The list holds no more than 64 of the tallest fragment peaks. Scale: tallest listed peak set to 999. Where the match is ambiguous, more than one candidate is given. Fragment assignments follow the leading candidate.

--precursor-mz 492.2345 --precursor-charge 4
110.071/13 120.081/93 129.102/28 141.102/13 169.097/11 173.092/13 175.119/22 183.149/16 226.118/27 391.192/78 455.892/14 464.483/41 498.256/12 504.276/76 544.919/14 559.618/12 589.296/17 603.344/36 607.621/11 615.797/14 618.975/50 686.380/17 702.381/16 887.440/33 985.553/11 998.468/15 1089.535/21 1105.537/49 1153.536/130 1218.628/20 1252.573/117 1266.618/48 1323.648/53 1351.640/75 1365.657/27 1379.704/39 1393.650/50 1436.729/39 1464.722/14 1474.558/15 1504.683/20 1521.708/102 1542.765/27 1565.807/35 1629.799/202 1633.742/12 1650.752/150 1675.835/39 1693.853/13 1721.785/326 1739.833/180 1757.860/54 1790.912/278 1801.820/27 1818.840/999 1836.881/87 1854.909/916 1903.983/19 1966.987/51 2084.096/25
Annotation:
175.119,y1
498.256,y3
615.797,y8 2+
1393.650,y9
1521.708,y10
1650.752,y11
1721.785,y12
1818.840,y13
1504.683,y10-NH3
1801.820,y13-NH3
110.071,immonium H
120.081,immonium F
Best match: FPAEQYYRFHEHWR (99%)
Mods: none
Elemental formula: C94H120N26O22
Calculated monoisotopic mass: 1964.9070 Da
Precursor mass error: +0.9 ppm
Matched intensity: 37%
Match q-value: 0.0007
Source protein: Translin (TSN, Q08DM8)
Position in protein: 79-92
Taxon: Bos taurus
Likely interfering peptide: LPQSYLIHEHM[Oxidation]VITDR/4 at m/z 492.76, with y3 391.192, y4 504.276, b5 589.296, y5 603.344, b6 702.381, y7 887.440, y9 1153.536, b10 1218.628, y10 1266.618, b11 1365.657, y11 1379.704, b12 1464.722, y12 1542.765, y13 1629.799, y14 1757.860, y15 1854.909

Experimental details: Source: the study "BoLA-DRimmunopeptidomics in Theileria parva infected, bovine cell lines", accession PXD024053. Sample: Bos taurus. Protease treatment was omitted before the peptides were measured.